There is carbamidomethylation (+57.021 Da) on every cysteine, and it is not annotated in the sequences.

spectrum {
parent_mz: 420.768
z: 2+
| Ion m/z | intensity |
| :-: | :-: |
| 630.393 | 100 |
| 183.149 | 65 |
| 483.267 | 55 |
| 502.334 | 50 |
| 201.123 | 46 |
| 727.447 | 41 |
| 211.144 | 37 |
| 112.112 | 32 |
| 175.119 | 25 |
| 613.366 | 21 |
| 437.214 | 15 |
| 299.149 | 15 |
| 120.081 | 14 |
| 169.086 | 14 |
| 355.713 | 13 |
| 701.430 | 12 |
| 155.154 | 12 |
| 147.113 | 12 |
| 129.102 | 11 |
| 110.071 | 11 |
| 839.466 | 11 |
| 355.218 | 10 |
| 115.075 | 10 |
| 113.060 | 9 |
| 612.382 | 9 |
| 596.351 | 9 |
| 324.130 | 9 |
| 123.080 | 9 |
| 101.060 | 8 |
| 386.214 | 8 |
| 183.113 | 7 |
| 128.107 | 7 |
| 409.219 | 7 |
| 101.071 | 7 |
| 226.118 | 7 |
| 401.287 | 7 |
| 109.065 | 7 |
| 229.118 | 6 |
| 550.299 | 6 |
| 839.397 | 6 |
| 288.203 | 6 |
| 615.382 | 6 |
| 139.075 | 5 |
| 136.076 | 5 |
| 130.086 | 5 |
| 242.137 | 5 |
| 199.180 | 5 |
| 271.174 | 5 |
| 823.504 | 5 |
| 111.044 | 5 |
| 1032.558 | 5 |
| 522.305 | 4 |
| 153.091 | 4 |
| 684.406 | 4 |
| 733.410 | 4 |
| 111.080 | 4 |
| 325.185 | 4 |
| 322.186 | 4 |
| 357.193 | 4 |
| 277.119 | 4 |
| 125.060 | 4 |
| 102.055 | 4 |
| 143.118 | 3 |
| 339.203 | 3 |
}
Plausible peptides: {"(+26.02)-IAQTLLR": "moderate"}
Precursor neutral mass: 839.521 Da
Peak assignments:
101.07	Imm-Q
112.11	a1
175.12	y1
183.15	a2
211.14	b2
271.17	y2-17
288.20	y2
339.20	b3
401.29	y3
502.33	y4
612.38	y5-18
613.37	y5-17
630.39	y5
684.41	y6-17
701.43	y6

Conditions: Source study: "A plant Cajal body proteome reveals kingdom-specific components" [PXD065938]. Sample species: Nicotiana benthamiana. Conditions of this sample: material: leaf nuclear fractions and isolated Cajal bodies; extract: fluorescence-activated sorted nuclei and particles, crosslink reversed; method: label-free, Orbitrap Exploris 480, top20 HCD; pooled peak list. The peptides come from proteins digested with trypsin. Multiply charged fragments may be listed at their singly charged m/z, since the data were charge-deconvoluted.